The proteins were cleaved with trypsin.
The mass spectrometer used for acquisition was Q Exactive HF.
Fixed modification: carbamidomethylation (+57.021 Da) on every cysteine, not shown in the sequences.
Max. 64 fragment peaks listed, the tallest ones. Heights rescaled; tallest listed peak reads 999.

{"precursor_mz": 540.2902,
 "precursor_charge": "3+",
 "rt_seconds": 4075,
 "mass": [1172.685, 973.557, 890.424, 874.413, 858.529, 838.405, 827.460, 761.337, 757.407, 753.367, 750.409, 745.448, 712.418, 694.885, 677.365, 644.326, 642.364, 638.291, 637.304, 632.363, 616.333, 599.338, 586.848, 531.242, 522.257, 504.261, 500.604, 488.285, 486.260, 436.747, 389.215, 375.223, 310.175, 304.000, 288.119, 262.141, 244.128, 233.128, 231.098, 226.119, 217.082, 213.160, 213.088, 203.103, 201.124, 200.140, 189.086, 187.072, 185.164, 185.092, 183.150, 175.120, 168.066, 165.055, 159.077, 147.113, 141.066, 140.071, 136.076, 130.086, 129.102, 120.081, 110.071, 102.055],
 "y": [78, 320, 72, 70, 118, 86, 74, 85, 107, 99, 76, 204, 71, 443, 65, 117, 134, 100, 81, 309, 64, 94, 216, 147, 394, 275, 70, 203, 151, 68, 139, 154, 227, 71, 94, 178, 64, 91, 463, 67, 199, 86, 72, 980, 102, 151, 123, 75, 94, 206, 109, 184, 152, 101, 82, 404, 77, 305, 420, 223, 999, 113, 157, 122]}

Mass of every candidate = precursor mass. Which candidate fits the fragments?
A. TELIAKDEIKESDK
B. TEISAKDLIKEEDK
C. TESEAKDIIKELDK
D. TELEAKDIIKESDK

The answer is C. For the b and y ions, the match counts are 4 for A, 4 for B, 14 for C and 4 for D.

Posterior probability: 99%
Peaks accounted for: 147.113 = y(1), 262.141 = y(2), 375.223 = y(3), 504.261 = y(4), 632.363 = y(5), 745.448 = y(6), 858.529 = y(7), 973.557 = y(8), 1172.685 = y(10), 586.848 = y(10)^2, 694.885 = y(12)^2, 231.098 = b(2), 761.337 = b(7), 874.413 = b(8), 129.102 = y(1)-H2O, 130.086 = y(1)-NH3, 244.128 = y(2)-H2O, 486.260 = y(4)-H2O, 642.364 = y(11)-H2O^2, 750.409 = y(13)-H2O^2, 213.088 = b(2)-H2O, 203.103 = a(2), 189.086 = int(ES-CO), 200.140 = int(AK), 217.082 = int(ES), 288.119 = int(SEA), 102.055 = imm. E